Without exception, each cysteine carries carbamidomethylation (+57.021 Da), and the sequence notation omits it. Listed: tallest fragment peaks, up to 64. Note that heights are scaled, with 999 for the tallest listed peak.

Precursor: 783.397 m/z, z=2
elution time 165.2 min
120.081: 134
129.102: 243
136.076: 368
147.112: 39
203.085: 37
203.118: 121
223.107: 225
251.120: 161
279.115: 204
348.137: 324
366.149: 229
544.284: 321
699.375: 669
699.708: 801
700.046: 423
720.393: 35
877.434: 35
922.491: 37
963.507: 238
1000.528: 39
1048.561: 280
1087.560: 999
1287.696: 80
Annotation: 877.434 y7, 1087.560 y9 +PL, 544.284 y9++, 1287.696 y11 +SL, 279.115 b2 +FM, 366.149 b3 +S, 348.137 b3-H2O, 251.120 a2, 120.081 imm F
Proposed sequence: FMSLPLQQQNFGR
Posterior probability: 0.90
Mods: none
Formula: C70H108N20O19S
Monoisotopic mass: 1564.7820 Da
Intensity explained: 41%
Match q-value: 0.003
Protein: Acyl-homoserine lactone acylase QuiP (quiP, Q88NU6)
Residues: 788-800
Protein's organism: Pseudomonas putida

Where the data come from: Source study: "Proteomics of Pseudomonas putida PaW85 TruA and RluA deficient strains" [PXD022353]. Biological source: Pseudomonas putida KT2440. The sample was digested using trypsin. Spectrometer: LTQ Orbitrap XL.